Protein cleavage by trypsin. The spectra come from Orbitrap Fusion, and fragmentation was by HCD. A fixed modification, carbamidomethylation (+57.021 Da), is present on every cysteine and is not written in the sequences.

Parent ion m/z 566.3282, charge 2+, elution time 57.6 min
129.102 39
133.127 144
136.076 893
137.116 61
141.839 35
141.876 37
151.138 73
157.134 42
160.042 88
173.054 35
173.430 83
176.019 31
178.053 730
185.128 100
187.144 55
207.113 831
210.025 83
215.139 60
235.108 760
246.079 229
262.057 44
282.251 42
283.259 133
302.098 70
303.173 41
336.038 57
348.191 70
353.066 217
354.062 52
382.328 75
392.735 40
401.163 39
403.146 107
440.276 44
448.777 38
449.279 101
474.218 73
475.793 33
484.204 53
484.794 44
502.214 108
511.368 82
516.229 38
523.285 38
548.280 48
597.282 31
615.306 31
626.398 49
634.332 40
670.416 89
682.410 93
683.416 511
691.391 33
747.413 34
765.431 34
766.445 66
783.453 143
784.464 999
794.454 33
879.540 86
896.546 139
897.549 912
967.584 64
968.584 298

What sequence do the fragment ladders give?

For precursor m/z 566.3282 and charge 2+: neutral mass 1130.642 Da.

y series, C-terminal residue first, counted from water plus a proton (19.018):
y1 151.138: +132.120 = K(+4.03)
y2 283.259: +132.121 = K(+4.03)
y3 382.328: +99.069 = V
y4 511.368: +129.040 = E
y5 626.398: +115.030 = D
y6 683.416: +57.018 = G
y7 784.464: +101.048 = T
y8 897.549: +113.085 = L/I
y9 968.584: +71.035 = A
Whole peptide (MH+) minus the last y ion: 163.07 = Y

b fragments, read from the N-terminus, starting with one proton (1.007):
b2 235.108: +234.101 = a gap that could be A + Y, or F + S, or H + P
b3 348.191: +113.083 = L/I

This spectrum was matched to YALTGDEVK[Label:2H(4)]K[Label:2H(4)], which has a computed mass of 1130.642 Da. The mass differences alone cannot distinguish L from I.

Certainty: 99%
Fragment assignments: 133.13 [y(1)-18] | 136.08 [immonium Y] | 151.14 [y(1)] | 157.13 [int. AL-28] | 173.05 [int. GD] | 185.13 [int. AL] | 187.14 [int. LT-28] | 207.11 [a(2)] | 215.14 [int. LT] | 235.11 [b(2)] | 283.26 [y(2)] | 302.10 [int. GDE] | 348.19 [b(3)] | 382.33 [y(3)] | 392.74 [y(7)^2+] | 401.16 [int. GDEV] | 403.15 [int. TGDE] | 440.28 [y(8)-18^2+] | 449.28 [y(8)^2+] | 475.79 [y(9)-18^2+] | 484.79 [y(9)^2+] | 511.37 [y(4)] | 626.40 [y(5)] | 683.42 [y(6)] | 766.45 [y(7)-18] | 784.46 [y(7)] | 879.54 [y(8)-18] | 897.55 [y(8)] | 968.58 [y(9)]